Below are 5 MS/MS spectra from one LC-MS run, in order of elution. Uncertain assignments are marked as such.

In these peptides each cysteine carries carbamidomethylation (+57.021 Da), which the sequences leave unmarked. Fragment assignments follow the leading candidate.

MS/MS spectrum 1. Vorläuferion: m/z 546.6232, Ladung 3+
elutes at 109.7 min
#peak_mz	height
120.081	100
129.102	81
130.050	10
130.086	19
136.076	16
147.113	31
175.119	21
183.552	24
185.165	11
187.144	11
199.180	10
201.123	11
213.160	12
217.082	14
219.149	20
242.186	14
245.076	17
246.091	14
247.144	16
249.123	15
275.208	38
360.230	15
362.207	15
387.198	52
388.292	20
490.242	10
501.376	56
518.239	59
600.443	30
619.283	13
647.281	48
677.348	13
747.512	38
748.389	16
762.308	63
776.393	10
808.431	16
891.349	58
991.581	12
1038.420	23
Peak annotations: y1 147.113; y2 275.208; y3 388.292; y4 501.376; y5 600.443; y6 747.512; y8 991.581; b3 387.198; b4 518.239; b5 647.281; b6 762.308; b7 891.349; b8 1038.420; y1-H2O 129.102; y1-NH3 130.086; a4 490.242; a5 619.283; VL-CO internal 185.165; VL internal 213.160; EN[Deamidated]-CO internal 217.082; FV-CO internal 219.149; IK internal 242.186; EN[Deamidated] internal 245.076; FV internal 247.144; FVL internal 360.230; imm F 120.081
Match: RTEMEN[Deamidated]EFVLIKK - confident, 99%
Precursor error: -1.0 ppm; Backbone bonds with an ion: 10 of 12; Protein match: Keratin, type II cytoskeletal 8 (KRT8, P05787); Organism: Homo sapiens

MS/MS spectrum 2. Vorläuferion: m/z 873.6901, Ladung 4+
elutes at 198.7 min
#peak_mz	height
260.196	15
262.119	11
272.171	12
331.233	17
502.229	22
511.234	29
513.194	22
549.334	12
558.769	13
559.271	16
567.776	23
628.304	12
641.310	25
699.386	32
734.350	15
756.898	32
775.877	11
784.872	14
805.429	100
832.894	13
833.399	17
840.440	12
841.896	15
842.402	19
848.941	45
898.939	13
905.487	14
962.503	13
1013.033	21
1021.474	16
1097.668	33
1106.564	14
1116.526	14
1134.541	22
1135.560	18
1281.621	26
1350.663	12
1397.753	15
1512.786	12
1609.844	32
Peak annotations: y2 260.196; y3 331.233; y10 1097.668; y10^2 549.334; y14 1397.753; y14^2 699.386; y15 1512.786; y15^2 756.898; y16 1609.844; y16^2 805.429; y17^2 848.941; y18^2 905.487; y19^2 962.503; y20^2 1013.033; b2 262.119; b10 1021.474; b10^2 511.234; b11 1134.541; b11^2 567.776; b12 1281.621; b12^2 641.310; b13^2 734.350; b14^2 784.872; b15^2 841.896; b17^3 628.304; y17-NH3^2 840.440; b10-H2O^2 502.229; b11-H2O 1116.526; b11-H2O^2 558.769; b11-NH3^2 559.271; b14-H2O^2 775.877; b15-H2O^2 832.894; PN[Deamidated]GGGE internal 513.194; b15-H2O^2+i 833.399; b15^2+i 842.402
Match: FNGGGHINHSIFWTNLSPN[Deamidated]GGGEPKGELLEAIK - fairly confident, 90%
Precursor error: +1.2 ppm; Backbone bonds with an ion: 14 of 32; Protein match: Superoxide dismutase [Mn], mitochondrial (SOD2, P04179); Organism: Homo sapiens

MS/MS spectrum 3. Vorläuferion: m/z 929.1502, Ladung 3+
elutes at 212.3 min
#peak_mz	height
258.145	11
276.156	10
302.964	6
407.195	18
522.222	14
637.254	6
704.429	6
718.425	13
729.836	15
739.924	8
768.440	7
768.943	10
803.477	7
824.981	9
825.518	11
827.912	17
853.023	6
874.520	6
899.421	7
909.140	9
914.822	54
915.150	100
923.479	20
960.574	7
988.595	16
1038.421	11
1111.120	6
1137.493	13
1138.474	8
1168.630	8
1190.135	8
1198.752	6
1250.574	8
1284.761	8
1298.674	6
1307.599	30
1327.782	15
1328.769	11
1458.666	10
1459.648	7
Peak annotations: y2 276.156; y3 407.195; y4 522.222; y5 637.254; y8 1038.421; y12 1458.666; y12^2 729.836; y15^2 899.421; b7 825.518; b8 988.595; b10 1198.752; b11 1327.782; b15^2 874.520; b20^2 1190.135; y2-H2O 258.145; precursor-NH3^3 923.479
Match: [Carbamyl]-RGILTLKYPIEHGIITNWDDMEK - fairly confident, 90%
Precursor error: +0.7 ppm; Backbone bonds with an ion: 9 of 22

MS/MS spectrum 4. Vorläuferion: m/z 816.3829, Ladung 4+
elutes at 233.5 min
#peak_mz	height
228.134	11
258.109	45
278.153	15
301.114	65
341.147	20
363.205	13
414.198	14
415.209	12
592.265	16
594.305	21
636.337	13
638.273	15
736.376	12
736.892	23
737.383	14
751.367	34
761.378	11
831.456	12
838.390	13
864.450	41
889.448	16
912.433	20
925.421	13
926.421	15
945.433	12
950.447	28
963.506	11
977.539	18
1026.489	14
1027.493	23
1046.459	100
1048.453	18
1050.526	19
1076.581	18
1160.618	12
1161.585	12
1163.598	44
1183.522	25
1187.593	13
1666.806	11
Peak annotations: y2 278.153; y3 415.209; y8 1046.459; y9 1183.522; y9^2 592.265; y23^3 912.433; y24^3 950.447; y26^3 1026.489; b3 301.114; b4 414.198
Match: [Carbamyl]-AADLNGDLTATREEFTAFLHPEEFEHMK - fairly confident, 90%
Precursor error: -0.4 ppm; Backbone bonds with an ion: 8 of 27; Protein match: Reticulocalbin-1 (RCN1, Q15293); Organism: Homo sapiens

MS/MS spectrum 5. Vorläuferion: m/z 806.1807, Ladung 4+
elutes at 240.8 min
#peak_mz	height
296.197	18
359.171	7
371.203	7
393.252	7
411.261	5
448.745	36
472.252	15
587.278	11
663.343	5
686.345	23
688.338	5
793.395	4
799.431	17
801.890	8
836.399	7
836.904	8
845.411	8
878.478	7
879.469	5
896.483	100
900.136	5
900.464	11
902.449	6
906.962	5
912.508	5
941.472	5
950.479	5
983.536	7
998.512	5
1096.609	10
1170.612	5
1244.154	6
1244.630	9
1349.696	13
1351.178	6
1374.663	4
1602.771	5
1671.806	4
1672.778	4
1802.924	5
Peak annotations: y3 371.203; y4 472.252; y5 587.278; y6 686.345; y7 799.431; y8 896.483; y8^2 448.745; y10 1096.609; y21^2 1170.612; y22^2 1244.154; y24^2 1349.696; y24^3 900.136; b4 411.261; y8-H2O 878.478; y8-NH3 879.469; b3-H2O 296.197; b4-H2O 393.252; PNF internal 359.171; PLVDTH internal 663.343; y24^3+i 900.464
Match: ISLPLPNFSSLNLRETN[Deamidated]LDSLPLVDTHSK - tentative, 50% / ISLPLPNFSSLN[Deamidated]LRETNLDSLPLVDTHSK - tentative, 40% / something else - doubtful, 10%
Protein match: Vimentin (VIM, P08670); Organism: Homo sapiens

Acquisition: The sample was obtained from Homo sapiens. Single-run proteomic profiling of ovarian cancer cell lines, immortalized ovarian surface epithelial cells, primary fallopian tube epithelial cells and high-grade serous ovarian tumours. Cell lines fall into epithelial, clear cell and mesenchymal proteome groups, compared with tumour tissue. Proteolysis: trypsin. The fragmentation method was HCD.